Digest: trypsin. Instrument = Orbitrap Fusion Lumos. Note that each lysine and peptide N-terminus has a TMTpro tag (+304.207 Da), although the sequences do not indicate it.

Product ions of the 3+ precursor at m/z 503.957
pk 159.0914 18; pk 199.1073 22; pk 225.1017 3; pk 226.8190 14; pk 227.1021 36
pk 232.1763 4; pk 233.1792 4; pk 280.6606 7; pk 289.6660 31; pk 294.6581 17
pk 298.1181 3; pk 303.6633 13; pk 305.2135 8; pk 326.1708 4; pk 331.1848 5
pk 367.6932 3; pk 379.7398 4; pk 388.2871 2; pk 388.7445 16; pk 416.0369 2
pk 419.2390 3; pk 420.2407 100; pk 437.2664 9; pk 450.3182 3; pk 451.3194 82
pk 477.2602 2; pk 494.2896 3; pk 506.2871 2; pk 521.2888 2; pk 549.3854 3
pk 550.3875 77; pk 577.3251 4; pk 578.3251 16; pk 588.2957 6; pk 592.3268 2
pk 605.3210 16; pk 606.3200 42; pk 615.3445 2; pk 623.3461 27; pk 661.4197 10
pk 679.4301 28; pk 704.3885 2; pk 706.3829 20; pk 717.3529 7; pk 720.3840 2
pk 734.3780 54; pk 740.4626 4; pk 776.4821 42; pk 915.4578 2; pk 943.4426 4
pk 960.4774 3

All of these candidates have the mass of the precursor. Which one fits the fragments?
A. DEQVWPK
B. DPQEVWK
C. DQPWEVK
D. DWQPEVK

Result: D, DWQPEVK. b and y ions matched in the spectrum: 2 for A, 2 for B, 5 for C and 9 for D.

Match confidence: 0.99
Fragment assignments:
mz,ion
451.3194,y1 +K
550.3875,y2 +V
679.4301,y3 +E
776.4821,y4 +P
388.7445,y4^2
420.2407,b1 +D
606.3200,b2 +W
734.3780,b3 +Q
960.4774,b5 +PE
661.4197,y3-H2O
379.7398,y4-H2O^2
717.3529,b3-NH3
943.4426,b5-NH3
578.3251,a2
706.3829,a3
199.1073,internal PE-CO
227.1021,internal PE
326.1708,internal PEV
159.0914,imm. W
305.2135,cleaved tag